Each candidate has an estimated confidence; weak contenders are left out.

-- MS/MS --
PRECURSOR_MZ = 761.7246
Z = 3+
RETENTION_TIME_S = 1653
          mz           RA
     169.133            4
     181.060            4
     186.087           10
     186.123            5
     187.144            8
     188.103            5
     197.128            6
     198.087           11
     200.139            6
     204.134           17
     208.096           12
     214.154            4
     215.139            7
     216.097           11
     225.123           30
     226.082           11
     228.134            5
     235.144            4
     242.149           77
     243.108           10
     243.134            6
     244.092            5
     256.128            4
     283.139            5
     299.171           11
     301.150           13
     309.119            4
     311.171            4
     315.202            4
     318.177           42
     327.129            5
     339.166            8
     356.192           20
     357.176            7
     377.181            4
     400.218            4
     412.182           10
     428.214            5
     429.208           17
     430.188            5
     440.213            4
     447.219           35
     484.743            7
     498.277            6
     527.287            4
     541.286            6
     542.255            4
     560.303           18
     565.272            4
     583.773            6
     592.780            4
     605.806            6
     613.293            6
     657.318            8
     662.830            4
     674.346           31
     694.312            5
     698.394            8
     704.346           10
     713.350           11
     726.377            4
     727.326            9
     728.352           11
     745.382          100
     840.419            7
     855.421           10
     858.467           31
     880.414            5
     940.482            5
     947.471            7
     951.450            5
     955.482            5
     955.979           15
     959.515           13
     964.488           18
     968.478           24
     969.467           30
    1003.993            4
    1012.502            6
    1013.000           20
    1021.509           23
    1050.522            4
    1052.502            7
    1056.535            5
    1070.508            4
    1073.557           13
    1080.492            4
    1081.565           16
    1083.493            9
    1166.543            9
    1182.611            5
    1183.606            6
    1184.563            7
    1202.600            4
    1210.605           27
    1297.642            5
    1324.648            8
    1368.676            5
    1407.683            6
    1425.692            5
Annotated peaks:
| m/z | ion |
|---|---|
| 204.13 | y2 |
| 318.18 | y3 |
| 447.22 | y4 |
| 560.30 | y5 |
| 674.35 | y6 |
| 745.38 | y7 |
| 858.47 | y8 |
| 959.52 | y9 |
| 1073.56 | y10 |
| 1202.60 | y11 |
| 964.49 | y17²⁺ |
| 1021.51 | y18²⁺ |
| 242.15 | b2 |
| 356.19 | b3 |
| 968.48 | b8 |
| 484.74 | b8²⁺ |
| 1081.57 | b9 |
| 541.29 | b9²⁺ |
| 1210.61 | b10 |
| 605.81 | b10²⁺ |
| 1324.65 | b11 |
| 662.83 | b11²⁺ |
| 1425.69 | b12 |
| 713.35 | b12²⁺ |
| 186.12 | y2-H2O |
| 301.15 | y3-NH3 |
| 429.21 | y4-H2O |
| 430.19 | y4-NH3 |
| 657.32 | y6-NH3 |
| 728.35 | y7-NH3 |
| 1056.54 | y10-NH3 |
| 955.48 | y17-H2O²⁺ |
| 955.98 | y17-NH3²⁺ |
| 1012.50 | y18-H2O²⁺ |
| 1013.00 | y18-NH3²⁺ |
| 225.12 | b2-NH3 |
| 339.17 | b3-NH3 |
| 951.45 | b8-NH3 |
| 1407.68 | b12-H2O |
| 704.35 | b12-H2O²⁺ |
| 214.15 | a2 |
| 940.48 | a8 |
| 1182.61 | a10 |
| 186.09 | int(AN) |
| 187.14 | int(TI-CO) |
| 188.10 | int(NT-CO) |
| 197.13 | int(TI-H2O) |
| 198.09 | int(NT-H2O) |
| 200.14 | int(NI-CO) |
| 215.14 | int(TI) |
| 216.10 | int(NT) |
| 226.08 | int(EN-H2O) |
| 228.13 | int(NI) |
| 243.11 | int(QN) |
| 243.13 | int(EL) |
| 244.09 | int(EN) |
| 299.17 | int(IAN) |
| 357.18 | int(LEN) |
| 400.22 | int(NTIA) |
| 428.21 | int(ANIE) |
| 613.29 | int(PTREE) |
| 726.38 | int(PTREEL) |
| 1183.61 | a10 iso1 |
Best hit: LQNPTREELENTIANIENGK (high, 99%)
PTMs: none | Chemical formula: C95H159N29O36 | Monoisotopic mass: 2282.1503 Da | Mass error: +0.8 ppm | Protein match: Cys/Met metabolism pyridoxal-phosphate-dependent protein (Cthe_2799, A3DJ69) | Residues: 56-75 | Observed mass: 2282.152 Da

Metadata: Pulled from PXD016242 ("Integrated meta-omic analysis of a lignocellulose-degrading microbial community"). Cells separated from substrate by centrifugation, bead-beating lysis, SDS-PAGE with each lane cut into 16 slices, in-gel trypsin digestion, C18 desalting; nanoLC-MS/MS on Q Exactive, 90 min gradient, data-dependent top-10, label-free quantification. Experimental condition: organism: SEM1b microbial consortium (Ruminiclostridium thermocellum, Coprothermobacter proteolyticus, Methanothermobacter thermautotrophicus and others); material: cells from culture; medium: spruce cellulose medium; time: 18 h. The protein sample was treated with trypsin for digestion. Acquired on Q Exactive with HCD.